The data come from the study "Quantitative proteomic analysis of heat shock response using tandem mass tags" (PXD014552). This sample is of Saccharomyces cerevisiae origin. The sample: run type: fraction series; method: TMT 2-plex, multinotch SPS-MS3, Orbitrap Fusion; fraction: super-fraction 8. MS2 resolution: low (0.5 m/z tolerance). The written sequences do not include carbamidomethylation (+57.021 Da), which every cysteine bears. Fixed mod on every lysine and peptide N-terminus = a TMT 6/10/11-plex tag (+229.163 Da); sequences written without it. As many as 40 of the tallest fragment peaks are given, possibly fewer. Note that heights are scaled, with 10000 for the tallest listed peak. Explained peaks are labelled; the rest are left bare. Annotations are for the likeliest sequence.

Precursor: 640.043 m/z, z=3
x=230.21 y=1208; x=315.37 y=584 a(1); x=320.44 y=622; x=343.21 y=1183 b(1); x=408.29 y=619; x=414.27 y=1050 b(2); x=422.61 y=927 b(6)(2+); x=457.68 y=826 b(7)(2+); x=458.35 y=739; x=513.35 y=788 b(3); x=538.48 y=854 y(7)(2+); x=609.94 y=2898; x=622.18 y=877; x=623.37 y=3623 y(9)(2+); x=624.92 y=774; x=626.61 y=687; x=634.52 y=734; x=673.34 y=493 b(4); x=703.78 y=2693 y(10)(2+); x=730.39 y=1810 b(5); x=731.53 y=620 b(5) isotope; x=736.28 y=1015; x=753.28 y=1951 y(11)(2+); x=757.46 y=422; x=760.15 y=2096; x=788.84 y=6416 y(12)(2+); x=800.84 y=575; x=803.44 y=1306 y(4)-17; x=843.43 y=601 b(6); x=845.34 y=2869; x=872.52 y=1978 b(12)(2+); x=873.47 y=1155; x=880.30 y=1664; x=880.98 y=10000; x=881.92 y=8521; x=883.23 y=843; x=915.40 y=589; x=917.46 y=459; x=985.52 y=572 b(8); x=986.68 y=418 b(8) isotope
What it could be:
- LAVCGIAAICQKR	99%
Formula: C77[13C]8H150N22[15N]2O21S2 | Theoretical neutral mass: 1917.1058 Da | Protein match: Hexokinase-1 (HXK1, P04806) | Organism: Saccharomyces cerevisiae | Residues whose order the peaks leave open: I9-K12